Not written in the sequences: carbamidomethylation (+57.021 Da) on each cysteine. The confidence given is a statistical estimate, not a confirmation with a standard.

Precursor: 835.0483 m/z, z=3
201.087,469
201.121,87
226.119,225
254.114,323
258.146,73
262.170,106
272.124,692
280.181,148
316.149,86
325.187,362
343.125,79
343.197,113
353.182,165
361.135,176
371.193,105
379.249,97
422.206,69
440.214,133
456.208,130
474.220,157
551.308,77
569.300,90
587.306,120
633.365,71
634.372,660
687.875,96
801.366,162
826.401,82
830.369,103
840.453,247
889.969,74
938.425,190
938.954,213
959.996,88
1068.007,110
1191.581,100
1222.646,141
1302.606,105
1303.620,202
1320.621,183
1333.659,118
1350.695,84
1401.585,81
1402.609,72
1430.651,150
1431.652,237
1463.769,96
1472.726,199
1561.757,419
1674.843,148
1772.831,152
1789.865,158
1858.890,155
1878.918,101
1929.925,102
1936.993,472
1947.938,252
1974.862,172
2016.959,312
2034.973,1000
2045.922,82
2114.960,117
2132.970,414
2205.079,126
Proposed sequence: EAAVSASDILQES[+79.9663]AIHS[+79.9663]PGTVEK[+4.0251] - 99%
PTMs: phosphorylation on S13, phosphorylation on S17 and a SILAC label on K23; Formula: C99H161[2H]4N27O44P2; Calculated mass: 2502.1230 Da; Mass error: +0.0 ppm; Matched intensity: 64%; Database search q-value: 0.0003; Protein match: Protein CUSTOS (CUSTOS, Q96C57); Location: 163-185; Neutral mass: 2502.123 Da; Residues the ladder does not order: E1-A2, S7-D8, L10-I15, P18-T20, E22-K23
Peak identities:
201.087 → b2
254.114 → b3-H2O
258.146 → int AVS
262.170 → y2-H2O
272.124 → b3
280.181 → y2
316.149 → int SDI
343.197 → a4
353.182 → b4-H2O
361.135 → int SASD
371.193 → b4
379.249 → y3
440.214 → b5-H2O
634.372 → y6
801.366 → y7
826.401 → b9-H2O
830.369 → y14++
840.453 → y8-H3PO4
938.425 → y8
938.954 → y17-H3PO4++
1191.581 → y11-H3PO4
1320.621 → y12-H3PO4
1401.585 → y12-NH3
1561.757 → y14-H3PO4
1674.843 → y15-H3PO4
1772.831 → y15
1789.865 → y16-H3PO4
1947.938 → y18-H3PO4
1974.862 → y17
2034.973 → y19-H3PO4
2045.922 → y18
2114.960 → y19-H2O
2132.970 → y19
2205.079 → y21-H3PO4

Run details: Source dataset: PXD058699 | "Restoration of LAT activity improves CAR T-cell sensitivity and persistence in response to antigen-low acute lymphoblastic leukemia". The sample derives from Homo sapiens. Digestion: trypsin. MS instrument: Q Exactive HF-X. Note that fragments of known charge are reported as if singly charged.